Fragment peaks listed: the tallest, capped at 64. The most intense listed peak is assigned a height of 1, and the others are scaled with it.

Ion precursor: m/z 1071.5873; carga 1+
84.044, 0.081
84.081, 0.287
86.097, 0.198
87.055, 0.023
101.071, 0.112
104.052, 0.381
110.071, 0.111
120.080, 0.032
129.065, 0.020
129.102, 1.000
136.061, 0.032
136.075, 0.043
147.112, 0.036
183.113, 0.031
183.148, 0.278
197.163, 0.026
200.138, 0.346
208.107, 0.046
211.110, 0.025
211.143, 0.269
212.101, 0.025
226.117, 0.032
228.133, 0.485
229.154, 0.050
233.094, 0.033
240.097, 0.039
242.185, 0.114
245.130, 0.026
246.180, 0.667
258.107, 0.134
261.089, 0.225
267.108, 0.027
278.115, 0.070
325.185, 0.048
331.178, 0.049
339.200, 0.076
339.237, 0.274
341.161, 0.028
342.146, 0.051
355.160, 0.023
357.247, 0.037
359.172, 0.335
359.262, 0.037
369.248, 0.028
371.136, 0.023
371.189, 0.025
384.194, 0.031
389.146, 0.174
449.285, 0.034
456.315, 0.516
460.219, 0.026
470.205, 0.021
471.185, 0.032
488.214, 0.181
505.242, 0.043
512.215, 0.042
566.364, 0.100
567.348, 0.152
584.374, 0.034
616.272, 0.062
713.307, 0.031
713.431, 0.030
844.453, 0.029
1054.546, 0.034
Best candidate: NLMEQPIKV
Estimated confidence: 0.99
Other possibilities: -
Elemental formula: C47H82N12O14S | Explained intensity: 73% | Bonds covered: 6 of 8 | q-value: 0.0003 | Residues the ladder does not order: N1-L2, K8-V9
Fragment annotation:
84.044, 0.081 E-H2O immonium
84.081, 0.287 K-NH3 immonium
86.097, 0.198 L/I immonium
87.055, 0.023 a1
101.071, 0.112 Q immonium
104.052, 0.381 M immonium
110.071, 0.111 ?
120.080, 0.032 ?
129.065, 0.020 ?
129.102, 1.000 ?
136.061, 0.032 ?
136.075, 0.043 ?
147.112, 0.036 ?
183.113, 0.031 ?
183.148, 0.278 int. PI-CO
197.163, 0.026 ?
200.138, 0.346 a2
208.107, 0.046 ?
211.110, 0.025 ?
211.143, 0.269 int. PI
212.101, 0.025 ?
226.117, 0.032 int. QP
228.133, 0.485 b2
229.154, 0.050 ?
233.094, 0.033 int. ME-CO
240.097, 0.039 int. EQ-H2O
242.185, 0.114 int. IK
245.130, 0.026 int. LM
246.180, 0.667 y2
258.107, 0.134 int. EQ
261.089, 0.225 int. ME
267.108, 0.027 ?
278.115, 0.070 ?
325.185, 0.048 ?
331.178, 0.049 a3
339.200, 0.076 int. QPI
339.237, 0.274 int. PIK
341.161, 0.028 ?
342.146, 0.051 ?
355.160, 0.023 int. EQP
357.247, 0.037 ?
359.172, 0.335 b3
359.262, 0.037 y3
369.248, 0.028 ?
371.136, 0.023 int. MEQ-H2O
371.189, 0.025 ?
384.194, 0.031 ?
389.146, 0.174 int. MEQ
449.285, 0.034 ?
456.315, 0.516 y4
460.219, 0.026 a4
470.205, 0.021 b4-H2O
471.185, 0.032 b4-NH3
488.214, 0.181 b4
505.242, 0.043 ?
512.215, 0.042 ?
566.364, 0.100 ?
567.348, 0.152 y5-NH3
584.374, 0.034 y5
616.272, 0.062 b5
713.307, 0.031 ?
713.431, 0.030 ?
844.453, 0.029 y7
1054.546, 0.034 p-NH3

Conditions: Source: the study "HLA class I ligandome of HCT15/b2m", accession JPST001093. Sample origin: Homo sapiens. Protease treatment was omitted before the peptides were measured. Spectra from Q Exactive.